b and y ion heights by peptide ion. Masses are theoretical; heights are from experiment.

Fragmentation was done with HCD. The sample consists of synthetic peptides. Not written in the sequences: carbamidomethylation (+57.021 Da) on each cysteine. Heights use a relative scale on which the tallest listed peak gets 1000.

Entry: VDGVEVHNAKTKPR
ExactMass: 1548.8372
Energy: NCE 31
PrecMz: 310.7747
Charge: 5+
mass_to_charge: [136.589, 175.119, 200.637, 215.103, 251.161, 272.124, 272.172, 315.208, 317.854, 350.727, 350.877, 393.891, 400.267, 407.748, 459.249, 476.278, 501.314, 525.812, 590.333, 629.409, 700.446, 814.489, 951.548]
I: [50, 440, 20, 130, 90, 130, 1000, 110, 640, 110, 190, 40, 400, 370, 40, 940, 870, 150, 150, 260, 330, 440, 30]
annotation: ["y2++", "y1", "y3++", "b2", "y4++", "b3", "y2", "y5++", "y8+++", "y6++", "y9+++", "y10+++", "y3", "y7++", "b13+++", "y8++", "y4", "y9++", "y10++", "y5", "y6", "y7", "y8"]

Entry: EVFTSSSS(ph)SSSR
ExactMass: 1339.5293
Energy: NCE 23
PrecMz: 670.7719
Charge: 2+
mass_to_charge: [175.119, 229.118, 262.151, 349.183, 376.187, 432.658, 436.215, 477.234, 483.182, 556.716, 564.266, 606.251, 690.245, 777.277, 864.310, 965.357, 1112.426]
I: [60, 490, 60, 110, 240, 40, 90, 140, 260, 1000, 40, 50, 220, 400, 850, 790, 660]
annotation: ["y1", "b2", "y2", "y3", "b3", "y8++", "y4", "b4", "y9++", "y10++", "b5", "y11++", "y6", "y7", "y8", "y9", "y10"]

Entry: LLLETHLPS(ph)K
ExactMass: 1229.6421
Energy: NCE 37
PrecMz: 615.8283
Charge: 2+
mass_to_charge: [147.113, 227.175, 340.259, 411.164, 524.248, 707.409, 820.493]
I: [70, 1000, 70, 30, 20, 270, 60]
annotation: ["y1", "b2", "b3", "y3", "y4", "b6", "b7"]

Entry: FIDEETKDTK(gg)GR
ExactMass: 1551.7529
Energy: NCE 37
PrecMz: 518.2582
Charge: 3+
mass_to_charge: [175.119, 232.140, 261.160, 409.728, 460.251, 474.278, 524.773, 575.326, 589.294, 646.807, 690.353, 703.350, 818.448, 919.496, 1048.538]
I: [250, 170, 200, 120, 210, 140, 120, 470, 220, 630, 1000, 120, 480, 400, 130]
annotation: ["y1", "y2", "b2", "y6++", "y7++", "y3", "y8++", "y4", "y9++", "y10++", "y5", "y11++", "y6", "y7", "y8"]

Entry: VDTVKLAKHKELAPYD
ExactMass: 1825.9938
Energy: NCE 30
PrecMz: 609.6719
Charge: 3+
mass_to_charge: [134.045, 215.103, 272.160, 297.108, 316.150, 394.161, 415.219, 465.198, 486.743, 496.798, 586.309, 642.851, 656.398, 681.909, 706.898, 717.427, 727.435, 756.433, 765.954, 806.956, 835.420, 847.485, 864.470, 972.479]
I: [286, 202, 12, 190, 143, 571, 24, 71, 36, 24, 24, 24, 60, 71, 60, 1000, 71, 83, 119, 119, 36, 214, 119, 36]
annotation: ["y1", "b2", "b5++", "y2", "b3", "y3", "b4", "y4", "y8++", "b9++", "y10++", "y11++", "b6", "b12++", "y12++", "b13++", "b7", "y13++", "b14++", "y14++", "y7", "b15++", "y15++", "y8"]

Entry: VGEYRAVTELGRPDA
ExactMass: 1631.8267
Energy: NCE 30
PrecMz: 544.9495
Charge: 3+
mass_to_charge: [157.097, 286.140, 302.135, 314.674, 338.674, 388.208, 429.719, 438.732, 503.254, 515.257, 592.823, 605.304, 628.341, 666.357, 674.354, 676.341, 738.876, 757.384, 767.386, 775.410, 858.432, 876.457, 1005.500]
I: [80, 20, 50, 30, 20, 10, 30, 20, 20, 300, 20, 10, 210, 20, 200, 80, 230, 110, 1000, 80, 120, 30, 70]
annotation: ["b2", "b3", "y3", "y6++", "b6++", "b7++", "y8++", "b8++", "b9++", "y5", "y11++", "b5", "y6", "b12++", "y12++", "b6", "y13++", "y7", "y14++", "b7", "y8", "b8", "b9"]

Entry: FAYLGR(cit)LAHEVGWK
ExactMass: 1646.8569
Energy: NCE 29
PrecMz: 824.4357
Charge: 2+
mass_to_charge: [147.113, 219.113, 382.176, 390.214, 618.325, 633.851, 715.383, 751.383, 755.383, 826.421, 939.505, 1153.611, 1266.695]
I: [180, 500, 990, 310, 270, 160, 240, 180, 190, 300, 1000, 550, 220]
annotation: ["y1", "b2", "b3", "y3", "y5", "y11++", "y12++", "b13++", "y6", "y7", "y8", "y10", "y11"]

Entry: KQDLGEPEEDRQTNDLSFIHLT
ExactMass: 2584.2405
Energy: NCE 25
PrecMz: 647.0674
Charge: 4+
mass_to_charge: [120.066, 233.150, 257.161, 271.650, 315.684, 336.172, 359.200, 370.208, 372.188, 384.698, 415.742, 449.219, 483.293, 542.293, 585.931, 630.361, 638.978, 649.305, 652.636, 671.336, 713.334, 717.393, 763.858, 780.394, 820.879, 830.477, 844.916, 878.393, 897.431, 909.437, 934.935, 945.504, 957.963, 978.451, 1141.501]
I: [20, 20, 30, 10, 50, 20, 50, 270, 60, 30, 10, 20, 160, 150, 60, 180, 280, 30, 40, 660, 70, 610, 80, 30, 60, 50, 90, 1000, 40, 40, 70, 40, 70, 30, 10]
annotation: ["y1", "y2", "b2", "b5++", "y5++", "b6++", "y6++", "y3", "b3", "b7++", "y7++", "b8++", "y4", "b5", "b15+++", "y5", "y16+++", "b11++", "b17+++", "b6", "b12++", "y6", "b13++", "y13++", "b14++", "y7", "y14++", "b15++", "b8", "y15++", "b16++", "y8", "y16++", "b17++", "b10"]

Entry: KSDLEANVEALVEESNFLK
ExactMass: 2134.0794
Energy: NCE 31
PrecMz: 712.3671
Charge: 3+
mass_to_charge: [147.113, 260.197, 261.158, 322.666, 331.161, 379.688, 407.265, 429.222, 444.245, 483.251, 493.743, 521.308, 529.262, 539.793, 573.288, 585.804, 608.340, 635.338, 644.325, 737.383, 758.368, 857.436, 866.425, 938.452, 965.494, 986.479, 1057.516, 1078.578, 1149.615, 1170.600, 1269.668, 1278.658, 1398.711]
I: [90, 70, 10, 10, 10, 50, 80, 100, 40, 70, 270, 80, 290, 20, 90, 80, 230, 30, 100, 400, 320, 310, 1000, 40, 690, 280, 800, 170, 170, 370, 60, 50, 20]
annotation: ["y1", "y2", "y4++", "b6++", "b3", "b7++", "y3", "b8++", "b4", "y8++", "b9++", "y4", "b10++", "y9++", "b5", "b11++", "y5", "b12++", "b6", "y6", "b7", "b8", "y7", "b17++", "y8", "b9", "b10", "y9", "y10", "b11", "b12", "y11", "b13"]

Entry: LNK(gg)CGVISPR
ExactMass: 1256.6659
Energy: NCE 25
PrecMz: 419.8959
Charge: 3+
mass_to_charge: [175.119, 180.106, 228.134, 236.648, 272.172, 344.166, 359.204, 393.700, 394.708, 470.272, 472.288, 515.777, 571.356, 572.798, 628.378, 630.303, 687.324, 786.393, 788.408]
I: [40, 10, 50, 80, 120, 20, 510, 30, 10, 30, 1000, 80, 60, 80, 140, 20, 100, 140, 60]
annotation: ["y1", "y3++", "b2", "y4++", "y2", "b5++", "y3", "b6++", "y7++", "b3", "y4", "y8++", "y5", "y9++", "y6", "b4", "b5", "b6", "y7"]

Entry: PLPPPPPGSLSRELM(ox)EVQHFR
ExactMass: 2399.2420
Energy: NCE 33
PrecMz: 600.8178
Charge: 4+
mass_to_charge: [175.119, 211.144, 230.127, 308.197, 322.187, 343.690, 405.250, 459.246, 502.302, 549.947, 587.305, 601.305, 633.656, 666.007, 686.373, 698.358, 724.359, 730.709, 780.901, 815.416, 824.417, 852.928, 901.454, 949.981, 998.507]
I: [96, 277, 21, 53, 74, 53, 149, 160, 64, 11, 309, 479, 1000, 766, 53, 468, 53, 85, 21, 21, 53, 138, 468, 330, 245]
annotation: ["y1", "b2", "y3++", "b3", "y2", "y5++", "b4", "y3", "b5", "y13+++", "y4", "y15+++", "y16+++", "y17+++", "y5", "y18+++", "y11++", "y19+++", "y12++", "y6", "y13++", "y14++", "y15++", "y16++", "y17++"]